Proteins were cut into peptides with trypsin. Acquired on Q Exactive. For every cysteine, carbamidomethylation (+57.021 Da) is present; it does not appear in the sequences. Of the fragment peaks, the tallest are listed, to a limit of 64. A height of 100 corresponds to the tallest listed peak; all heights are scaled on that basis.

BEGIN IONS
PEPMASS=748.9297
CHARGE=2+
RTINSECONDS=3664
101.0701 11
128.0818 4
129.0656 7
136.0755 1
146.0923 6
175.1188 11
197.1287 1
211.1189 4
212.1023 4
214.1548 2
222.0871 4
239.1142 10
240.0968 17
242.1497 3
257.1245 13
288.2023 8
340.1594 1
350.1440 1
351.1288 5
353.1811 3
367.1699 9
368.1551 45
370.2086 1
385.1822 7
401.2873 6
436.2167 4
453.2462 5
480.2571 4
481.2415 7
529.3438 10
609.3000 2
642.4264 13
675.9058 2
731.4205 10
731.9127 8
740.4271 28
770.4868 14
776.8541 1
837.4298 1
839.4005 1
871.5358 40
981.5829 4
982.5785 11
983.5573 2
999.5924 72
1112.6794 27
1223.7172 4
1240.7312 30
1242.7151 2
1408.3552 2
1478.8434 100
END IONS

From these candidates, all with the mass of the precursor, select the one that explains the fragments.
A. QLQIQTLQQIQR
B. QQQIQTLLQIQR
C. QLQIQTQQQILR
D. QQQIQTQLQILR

The answer is D, QQQIQTQLQILR.

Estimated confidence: 99%
Ion assignments: y8 = 999.5924, b3-NH3 = 368.1551, y7 = 871.5358, y10 = 1240.7312, y9 = 1112.6794, b2-NH3 = 240.0968, y6 = 770.4868, b2 = 257.1245, y5 = 642.4264, y1 = 175.1188, a1 = 101.0701, b2-H2O = 239.1142, y4 = 529.3438, b3-H2O = 367.1699, y2 = 288.2023, b3 = 385.1822, b4-NH3 = 481.2415, y3 = 401.2873, b4-H2O = 480.2571, y8-H2O = 981.5829, y10-NH3 = 1223.7172, internal-QI = 242.1497, internal-QI-CO = 214.1548, b5-NH3 = 609.3000, internal-QQI = 370.2086